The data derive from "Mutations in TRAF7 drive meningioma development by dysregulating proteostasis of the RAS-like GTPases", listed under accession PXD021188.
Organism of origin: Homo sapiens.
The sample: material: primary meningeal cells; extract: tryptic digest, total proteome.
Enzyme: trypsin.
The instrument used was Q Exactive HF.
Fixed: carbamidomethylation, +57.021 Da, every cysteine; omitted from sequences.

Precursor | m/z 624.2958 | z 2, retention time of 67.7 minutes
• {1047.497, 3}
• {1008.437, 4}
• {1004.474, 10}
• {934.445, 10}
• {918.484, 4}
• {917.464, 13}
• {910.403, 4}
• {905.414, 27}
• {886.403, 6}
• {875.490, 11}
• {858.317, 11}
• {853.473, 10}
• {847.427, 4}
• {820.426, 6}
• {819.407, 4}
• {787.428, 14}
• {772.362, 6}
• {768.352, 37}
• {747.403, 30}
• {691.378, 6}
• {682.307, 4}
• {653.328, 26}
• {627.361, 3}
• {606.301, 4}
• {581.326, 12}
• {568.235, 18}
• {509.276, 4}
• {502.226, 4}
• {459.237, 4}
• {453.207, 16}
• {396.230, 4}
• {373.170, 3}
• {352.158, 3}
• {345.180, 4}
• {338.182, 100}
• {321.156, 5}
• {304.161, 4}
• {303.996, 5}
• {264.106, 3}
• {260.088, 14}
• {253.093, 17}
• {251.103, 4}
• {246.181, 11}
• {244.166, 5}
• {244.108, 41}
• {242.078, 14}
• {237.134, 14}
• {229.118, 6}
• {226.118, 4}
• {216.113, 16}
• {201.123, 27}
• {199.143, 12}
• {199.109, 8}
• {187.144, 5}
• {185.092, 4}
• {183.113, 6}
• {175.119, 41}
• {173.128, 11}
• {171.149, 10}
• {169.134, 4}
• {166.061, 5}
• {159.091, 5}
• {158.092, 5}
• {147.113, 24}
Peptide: GWVHDSIDYR - 99%
Share of listed intensity explained: 55% | Cleavages seen: 8 of 9 | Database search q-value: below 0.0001 | Source protein: Tyrosine-protein kinase BAZ1B (BAZ1B, Q9UIG0) | Residues: 927-936 | Taxon: Homo sapiens | Precursor neutral mass: 1246.577 Da
Peaks accounted for: 158.092 -> y1-NH3 | 159.091 -> imm(W) | 173.128 -> int(SI-CO) | 175.119 -> y1 | 183.113 -> int(SI-H2O) | 201.123 -> int(SI) | 216.113 -> a2 | 229.118 -> int(ID) | 237.134 -> int(VH) | 244.108 -> b2 | 253.093 -> int(HD) | 321.156 -> y2-NH3 | 338.182 -> y2 | 453.207 -> y3 | 653.328 -> y5 | 682.307 -> b6 | 768.352 -> y6 | 905.414 -> y7 | 910.403 -> b8 | 1004.474 -> y8